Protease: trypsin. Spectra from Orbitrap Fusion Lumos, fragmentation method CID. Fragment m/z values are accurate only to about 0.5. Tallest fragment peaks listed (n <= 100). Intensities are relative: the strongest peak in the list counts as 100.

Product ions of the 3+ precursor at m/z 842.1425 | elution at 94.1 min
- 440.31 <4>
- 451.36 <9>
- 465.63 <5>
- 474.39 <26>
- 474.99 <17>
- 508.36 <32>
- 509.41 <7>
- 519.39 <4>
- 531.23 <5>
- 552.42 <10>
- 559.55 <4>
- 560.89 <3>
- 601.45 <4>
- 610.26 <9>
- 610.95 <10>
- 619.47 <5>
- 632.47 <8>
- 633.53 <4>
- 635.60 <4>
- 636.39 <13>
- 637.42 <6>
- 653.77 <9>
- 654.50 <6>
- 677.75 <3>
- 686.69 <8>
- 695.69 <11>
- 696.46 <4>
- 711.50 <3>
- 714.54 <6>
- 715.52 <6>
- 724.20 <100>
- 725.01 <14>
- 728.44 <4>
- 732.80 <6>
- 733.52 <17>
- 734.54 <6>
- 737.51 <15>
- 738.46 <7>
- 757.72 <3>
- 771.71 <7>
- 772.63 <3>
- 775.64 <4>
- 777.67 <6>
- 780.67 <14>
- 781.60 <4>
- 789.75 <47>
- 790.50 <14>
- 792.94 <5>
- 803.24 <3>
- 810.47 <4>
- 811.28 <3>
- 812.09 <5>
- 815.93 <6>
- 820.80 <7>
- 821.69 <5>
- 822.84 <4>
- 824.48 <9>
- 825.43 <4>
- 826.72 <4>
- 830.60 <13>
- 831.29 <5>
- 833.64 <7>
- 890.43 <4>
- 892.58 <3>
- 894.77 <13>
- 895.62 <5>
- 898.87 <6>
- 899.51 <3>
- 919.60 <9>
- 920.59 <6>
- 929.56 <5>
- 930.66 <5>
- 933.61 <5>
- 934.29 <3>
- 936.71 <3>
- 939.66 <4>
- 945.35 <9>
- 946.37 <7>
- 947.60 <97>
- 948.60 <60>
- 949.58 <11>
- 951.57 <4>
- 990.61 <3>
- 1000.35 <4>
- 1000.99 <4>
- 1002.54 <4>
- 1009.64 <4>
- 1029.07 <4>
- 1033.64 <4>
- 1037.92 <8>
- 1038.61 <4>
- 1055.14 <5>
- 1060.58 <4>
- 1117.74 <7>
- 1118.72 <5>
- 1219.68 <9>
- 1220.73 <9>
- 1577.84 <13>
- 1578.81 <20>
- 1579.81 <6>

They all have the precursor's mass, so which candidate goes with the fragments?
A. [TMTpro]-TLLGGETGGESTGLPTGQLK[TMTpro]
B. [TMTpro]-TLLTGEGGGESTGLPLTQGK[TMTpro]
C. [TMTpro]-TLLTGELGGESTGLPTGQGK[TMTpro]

B - [TMTpro]-TLLTGEGGGESTGLPLTQGK[TMTpro].

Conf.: very high
Peak annotations: [(451.36, "y1"), (508.36, "y2"), (636.39, "y3"), (737.51, "y4"), (947.60, "y6"), (474.39, "y6^2"), (1117.74, "y8"), (519.39, "b2"), (632.47, "b3"), (733.52, "b4"), (790.50, "b5"), (919.60, "b6"), (1033.64, "b8"), (1219.68, "b10"), (1577.84, "b14"), (789.75, "b14^2"), (894.77, "b16^2"), (945.35, "b17^2"), (929.56, "y6-18"), (715.52, "b4-18"), (724.20, "b13-18^2"), (780.67, "b14-18^2"), (610.26, "b10^2 or y9^2"), (653.77, "b11^2 or y10^2"), (509.41, "y2 isotope"), (633.53, "b3 isotope"), (637.42, "y3 isotope"), (734.54, "b4 isotope"), (738.46, "y4 isotope"), (920.59, "b6 isotope"), (948.60, "y6 isotope"), (1118.72, "y8 isotope"), (1220.73, "b10 isotope")]